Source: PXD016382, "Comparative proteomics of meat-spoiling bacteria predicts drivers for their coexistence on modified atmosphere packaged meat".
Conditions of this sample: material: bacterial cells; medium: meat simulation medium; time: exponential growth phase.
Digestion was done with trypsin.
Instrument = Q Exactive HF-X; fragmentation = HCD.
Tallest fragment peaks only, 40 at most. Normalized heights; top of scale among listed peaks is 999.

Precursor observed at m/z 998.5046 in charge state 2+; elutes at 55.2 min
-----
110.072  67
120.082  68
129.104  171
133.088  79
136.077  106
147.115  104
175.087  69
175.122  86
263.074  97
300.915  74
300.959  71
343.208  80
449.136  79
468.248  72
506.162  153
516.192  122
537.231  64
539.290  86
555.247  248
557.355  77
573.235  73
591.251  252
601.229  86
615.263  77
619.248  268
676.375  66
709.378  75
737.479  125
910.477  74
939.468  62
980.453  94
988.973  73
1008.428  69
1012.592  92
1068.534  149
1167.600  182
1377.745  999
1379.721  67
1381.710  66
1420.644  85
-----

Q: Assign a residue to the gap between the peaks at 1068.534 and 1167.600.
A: The gap is 99.066, which matches valine (V), residue mass 99.068.

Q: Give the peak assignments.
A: 129.10: y1-H2O; 136.08: imm(Y); 147.12: y1; 263.07: DM(+15.99) internal; 449.14: b4; 468.25: y4; 506.16: b5; 539.29: y5; 555.25: b6-CH4SO; 591.25: a6; 601.23: b6-H2O; 619.25: b6; 1068.53: y10; 1167.60: y11; 1377.75: y13

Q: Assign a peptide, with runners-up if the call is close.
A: ADM(+15.99)DGLPIVEETGLAYASK
Chance of being right: 0.90

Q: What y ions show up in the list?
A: y1, y4, y5, y10, y11 and y13.

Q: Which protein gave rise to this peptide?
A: N-acetyldiaminopimelate deacetylase (CNY62_08965, A0A1D2LED5, Brochothrix thermosphacta), residues 68 to 86; the same sequence is also encoded elsewhere (other genes: 1).

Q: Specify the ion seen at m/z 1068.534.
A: The signal at m/z 1068.534 is annotated y10: the last 10 residues (EETGLAYASK), charge 1+.

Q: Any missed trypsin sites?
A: No missed cleavages.